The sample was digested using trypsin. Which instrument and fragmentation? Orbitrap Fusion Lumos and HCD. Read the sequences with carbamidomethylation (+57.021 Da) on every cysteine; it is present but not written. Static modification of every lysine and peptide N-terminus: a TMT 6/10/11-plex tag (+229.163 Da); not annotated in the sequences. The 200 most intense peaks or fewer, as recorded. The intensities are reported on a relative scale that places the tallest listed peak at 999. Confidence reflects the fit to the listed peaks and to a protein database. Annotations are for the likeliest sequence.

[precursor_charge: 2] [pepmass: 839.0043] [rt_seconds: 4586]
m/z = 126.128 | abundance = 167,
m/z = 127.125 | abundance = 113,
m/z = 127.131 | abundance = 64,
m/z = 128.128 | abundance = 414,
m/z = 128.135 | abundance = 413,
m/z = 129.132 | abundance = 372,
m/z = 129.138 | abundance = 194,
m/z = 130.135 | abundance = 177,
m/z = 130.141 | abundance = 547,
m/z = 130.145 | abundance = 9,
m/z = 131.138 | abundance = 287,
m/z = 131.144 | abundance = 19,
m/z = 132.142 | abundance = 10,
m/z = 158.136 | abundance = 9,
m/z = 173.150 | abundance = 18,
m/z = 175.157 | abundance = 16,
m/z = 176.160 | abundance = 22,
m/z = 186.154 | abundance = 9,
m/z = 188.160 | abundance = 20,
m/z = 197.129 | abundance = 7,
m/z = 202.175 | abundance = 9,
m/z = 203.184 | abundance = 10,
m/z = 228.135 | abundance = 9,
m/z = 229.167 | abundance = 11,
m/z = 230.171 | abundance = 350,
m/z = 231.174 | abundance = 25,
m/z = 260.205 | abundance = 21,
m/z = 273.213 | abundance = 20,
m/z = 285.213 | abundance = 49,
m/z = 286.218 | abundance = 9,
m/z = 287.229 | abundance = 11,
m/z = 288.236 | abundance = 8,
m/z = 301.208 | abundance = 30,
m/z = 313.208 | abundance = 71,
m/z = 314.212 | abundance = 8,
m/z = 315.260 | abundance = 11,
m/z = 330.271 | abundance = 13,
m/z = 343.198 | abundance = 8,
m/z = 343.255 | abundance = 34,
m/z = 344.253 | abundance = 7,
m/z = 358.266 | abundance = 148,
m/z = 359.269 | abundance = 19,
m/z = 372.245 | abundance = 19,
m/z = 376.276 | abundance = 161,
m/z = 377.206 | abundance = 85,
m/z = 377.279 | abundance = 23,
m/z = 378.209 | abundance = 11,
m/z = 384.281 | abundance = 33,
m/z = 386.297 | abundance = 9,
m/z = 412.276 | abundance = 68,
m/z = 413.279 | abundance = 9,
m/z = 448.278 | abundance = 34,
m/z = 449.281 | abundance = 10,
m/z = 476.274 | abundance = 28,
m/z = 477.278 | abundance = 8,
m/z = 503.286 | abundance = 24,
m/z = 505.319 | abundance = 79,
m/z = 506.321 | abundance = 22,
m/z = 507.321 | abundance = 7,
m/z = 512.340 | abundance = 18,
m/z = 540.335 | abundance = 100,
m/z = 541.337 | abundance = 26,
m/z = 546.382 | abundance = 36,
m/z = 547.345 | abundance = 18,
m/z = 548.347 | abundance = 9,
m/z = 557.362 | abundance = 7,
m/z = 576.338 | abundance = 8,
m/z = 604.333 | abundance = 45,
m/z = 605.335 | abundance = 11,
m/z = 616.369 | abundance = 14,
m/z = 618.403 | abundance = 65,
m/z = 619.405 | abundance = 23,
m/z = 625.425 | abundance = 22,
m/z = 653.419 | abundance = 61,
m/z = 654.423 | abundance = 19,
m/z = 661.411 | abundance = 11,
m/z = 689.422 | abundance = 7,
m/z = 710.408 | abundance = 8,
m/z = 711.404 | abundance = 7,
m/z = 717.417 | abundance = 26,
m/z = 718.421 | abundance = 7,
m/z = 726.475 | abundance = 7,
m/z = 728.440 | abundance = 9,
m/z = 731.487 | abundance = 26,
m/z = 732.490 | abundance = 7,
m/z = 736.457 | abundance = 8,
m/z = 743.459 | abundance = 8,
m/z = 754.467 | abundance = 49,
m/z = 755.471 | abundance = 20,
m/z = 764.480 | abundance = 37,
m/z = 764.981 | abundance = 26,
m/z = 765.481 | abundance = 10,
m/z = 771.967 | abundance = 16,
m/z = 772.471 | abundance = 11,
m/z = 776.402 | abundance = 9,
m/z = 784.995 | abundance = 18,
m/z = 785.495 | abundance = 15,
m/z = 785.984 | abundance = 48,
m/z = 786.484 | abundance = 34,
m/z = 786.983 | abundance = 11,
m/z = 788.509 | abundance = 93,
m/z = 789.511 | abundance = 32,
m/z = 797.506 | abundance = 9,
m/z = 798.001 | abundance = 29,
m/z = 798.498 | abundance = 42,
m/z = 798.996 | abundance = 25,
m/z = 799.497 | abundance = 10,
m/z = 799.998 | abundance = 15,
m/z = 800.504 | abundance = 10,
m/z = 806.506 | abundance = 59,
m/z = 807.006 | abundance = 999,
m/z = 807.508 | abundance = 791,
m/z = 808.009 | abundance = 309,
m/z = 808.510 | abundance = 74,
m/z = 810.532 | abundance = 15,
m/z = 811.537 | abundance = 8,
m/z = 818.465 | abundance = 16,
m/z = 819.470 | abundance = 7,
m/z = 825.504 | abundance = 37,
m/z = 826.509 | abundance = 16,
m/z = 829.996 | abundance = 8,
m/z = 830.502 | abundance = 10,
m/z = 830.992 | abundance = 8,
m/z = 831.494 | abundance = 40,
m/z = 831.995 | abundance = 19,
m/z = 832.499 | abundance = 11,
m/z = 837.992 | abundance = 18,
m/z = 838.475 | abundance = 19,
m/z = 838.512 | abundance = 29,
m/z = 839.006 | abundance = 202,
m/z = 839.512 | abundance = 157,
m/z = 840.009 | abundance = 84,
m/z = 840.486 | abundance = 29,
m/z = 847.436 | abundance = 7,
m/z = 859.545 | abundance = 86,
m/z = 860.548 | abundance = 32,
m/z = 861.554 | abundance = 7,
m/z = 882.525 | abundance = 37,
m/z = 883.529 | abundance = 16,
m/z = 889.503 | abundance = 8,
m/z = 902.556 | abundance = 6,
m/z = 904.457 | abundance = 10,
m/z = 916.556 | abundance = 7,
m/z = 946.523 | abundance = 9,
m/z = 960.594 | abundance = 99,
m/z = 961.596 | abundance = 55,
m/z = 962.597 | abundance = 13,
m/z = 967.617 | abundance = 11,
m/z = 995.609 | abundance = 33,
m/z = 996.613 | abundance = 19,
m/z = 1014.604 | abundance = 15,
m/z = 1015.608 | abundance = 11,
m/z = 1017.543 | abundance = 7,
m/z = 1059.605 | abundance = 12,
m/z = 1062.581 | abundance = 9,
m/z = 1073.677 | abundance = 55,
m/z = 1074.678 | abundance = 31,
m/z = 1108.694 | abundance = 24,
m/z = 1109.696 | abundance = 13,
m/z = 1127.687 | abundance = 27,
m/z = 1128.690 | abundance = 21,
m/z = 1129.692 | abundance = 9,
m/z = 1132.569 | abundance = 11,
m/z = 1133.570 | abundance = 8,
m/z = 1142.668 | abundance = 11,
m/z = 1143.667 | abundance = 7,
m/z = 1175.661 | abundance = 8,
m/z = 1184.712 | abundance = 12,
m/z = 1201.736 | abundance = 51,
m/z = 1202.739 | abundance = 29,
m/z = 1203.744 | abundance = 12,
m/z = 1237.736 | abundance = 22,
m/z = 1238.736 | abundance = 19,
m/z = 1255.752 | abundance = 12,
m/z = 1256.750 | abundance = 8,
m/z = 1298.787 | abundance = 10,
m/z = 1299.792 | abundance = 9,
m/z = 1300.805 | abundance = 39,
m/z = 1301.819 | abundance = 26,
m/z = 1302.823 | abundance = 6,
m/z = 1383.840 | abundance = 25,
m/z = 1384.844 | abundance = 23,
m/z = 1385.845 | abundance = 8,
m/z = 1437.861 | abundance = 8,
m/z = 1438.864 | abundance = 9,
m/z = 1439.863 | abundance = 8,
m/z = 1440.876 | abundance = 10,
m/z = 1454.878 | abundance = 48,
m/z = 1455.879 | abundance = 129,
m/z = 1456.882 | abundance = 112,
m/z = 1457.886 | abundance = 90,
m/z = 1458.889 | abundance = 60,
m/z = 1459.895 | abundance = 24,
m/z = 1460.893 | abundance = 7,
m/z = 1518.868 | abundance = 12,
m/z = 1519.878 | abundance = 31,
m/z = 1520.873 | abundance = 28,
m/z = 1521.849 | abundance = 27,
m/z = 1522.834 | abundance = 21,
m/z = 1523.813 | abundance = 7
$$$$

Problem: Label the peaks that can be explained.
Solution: 126.128 tag reporter, 127.125 tag reporter, 127.131 tag reporter, 128.128 tag reporter, 128.135 tag reporter, 129.132 tag reporter, 129.138 tag reporter, 130.135 tag reporter, 130.141 tag reporter, 130.145 tag reporter, 131.138 tag reporter, 131.144 tag reporter, 132.142 tag reporter+i, 230.171 whole tag, 231.174 whole tag+i, 343.198 int QLT, 358.266 y1-18, 359.269 y1-18+i, 376.276 y1, 377.206 b1, 377.279 y1+i, 378.209 b1+i, 412.276 b2-64, 413.279 b2-64+i, 448.278 a2, 449.281 a2+i, 476.274 b2, 477.278 b2+i, 505.319 y2, 506.321 y2+i, 507.321 y2+2i, 540.335 b3-64, 541.337 b3-64+i, 576.338 a3, 604.333 b3, 605.335 b3+i, 618.403 y3, 619.405 y3+i, 653.419 b4-64, 654.423 b4-64+i, 689.422 a4, 717.417 b4, 718.421 b4+i, 731.487 y4, 732.490 y4+i, 754.467 b5-64, 755.471 b5-64+i, 788.509 y5, 789.511 y5+i, 807.006 precursor-64^2, 807.508 precursor-64^2+i, 808.009 precursor-64^2+2i, 808.510 precursor-64^2+3i, 818.465 b5, 819.470 b5+i, 825.504 b6-64, 826.509 b6-64+i, 829.996 precursor-18^2, 830.502 precursor-18^2+i, 830.992 precursor-18^2+2i, 839.006 precursor^2, 839.512 precursor^2+i, 840.009 precursor^2+2i, 859.545 y6, 860.548 y6+i, 861.554 y6+2i, 882.525 b7-64, 883.529 b7-64+i, 889.503 b6, 946.523 b7, 960.594 y7, 961.596 y7+i, 962.597 y7+2i, 995.609 b8-64, 996.613 b8-64+i, 1059.605 b8, 1073.677 y8, 1074.678 y8+i, 1108.694 b9-64, 1109.696 b9-64+i, 1184.712 y9-17, 1201.736 y9, 1202.739 y9+i, 1203.744 y9+2i, 1237.736 b10-64, 1238.736 b10-64+i, 1300.805 y10, 1301.819 y10+i, 1302.823 y10+2i

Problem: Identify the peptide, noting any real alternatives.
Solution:
1. M[Oxidation]VQLTAGLLEK (prob. 0.99)

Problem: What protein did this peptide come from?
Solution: PRC-barrel domain-containing protein (Synpcc7942_2044, Q31LJ5), residues 168 to 178.